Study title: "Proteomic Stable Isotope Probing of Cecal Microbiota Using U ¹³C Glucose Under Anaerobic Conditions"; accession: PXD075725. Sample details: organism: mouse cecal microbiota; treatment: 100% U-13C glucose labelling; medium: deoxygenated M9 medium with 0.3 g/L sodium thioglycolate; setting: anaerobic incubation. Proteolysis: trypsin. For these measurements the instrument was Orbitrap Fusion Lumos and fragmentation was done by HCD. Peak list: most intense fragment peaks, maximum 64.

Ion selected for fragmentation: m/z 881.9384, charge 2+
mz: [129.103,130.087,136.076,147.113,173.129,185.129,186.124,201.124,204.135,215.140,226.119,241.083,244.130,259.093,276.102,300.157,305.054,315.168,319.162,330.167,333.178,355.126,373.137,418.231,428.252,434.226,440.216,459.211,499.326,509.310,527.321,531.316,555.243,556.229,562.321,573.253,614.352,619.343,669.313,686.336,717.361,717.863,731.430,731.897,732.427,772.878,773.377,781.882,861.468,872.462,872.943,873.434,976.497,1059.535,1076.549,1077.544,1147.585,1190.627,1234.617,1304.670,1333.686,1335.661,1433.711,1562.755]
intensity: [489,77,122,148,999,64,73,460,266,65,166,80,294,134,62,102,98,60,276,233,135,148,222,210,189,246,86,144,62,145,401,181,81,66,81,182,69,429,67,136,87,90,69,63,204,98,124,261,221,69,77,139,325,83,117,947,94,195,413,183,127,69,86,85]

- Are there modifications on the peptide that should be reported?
  No, there is none to report.

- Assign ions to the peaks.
  147.11 -> y(1), 333.18 -> y(3), 434.23 -> y(4), 562.32 -> y(5), 619.34 -> y(6), 732.43 -> y(7), 861.47 -> y(8), 976.50 -> y(9), 1077.54 -> y(10), 1190.63 -> y(11), 1304.67 -> y(12), 1433.71 -> y(13), 717.36 -> y(13)^2, 1562.76 -> y(14), 781.88 -> y(14)^2, 201.12 -> b(2), 330.17 -> b(3), 459.21 -> b(4), 573.25 -> b(5), 686.34 -> b(6), 129.10 -> y(1)-H2O, 130.09 -> y(1)-NH3, 315.17 -> y(3)-H2O, 1059.54 -> y(10)-H2O, 772.88 -> y(14)-H2O^2, 773.38 -> y(14)-NH3^2, 555.24 -> b(5)-H2O, 556.23 -> b(5)-NH3, 669.31 -> b(6)-NH3, 173.13 -> a(2), 872.94 -> parent-H2O^2, 873.43 -> parent-NH3^2, 186.12 -> internal GK, 215.14 -> internal IT, 241.08 -> internal EE-H2O, 259.09 -> internal EE, 355.13 -> internal EEN-H2O, 373.14 -> internal EEN, 717.86 -> y(13)^2 iso1

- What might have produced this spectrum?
  1. TVEENITDEIGKTGEK (0.95)
Apparently also in the isolation window: LADKVSATEDSIIVDGK (2+), giving 185.13 -> b(2), 204.14 -> y(2), 300.16 -> b(3), 319.16 -> y(3), 418.23 -> y(4), 428.25 -> b(4), 527.32 -> b(5), 531.32 -> y(5), 614.35 -> b(6), 731.43 -> y(7), 1076.55 -> y(10), 1147.59 -> y(11), 1234.62 -> y(12), 1333.69 -> y(13)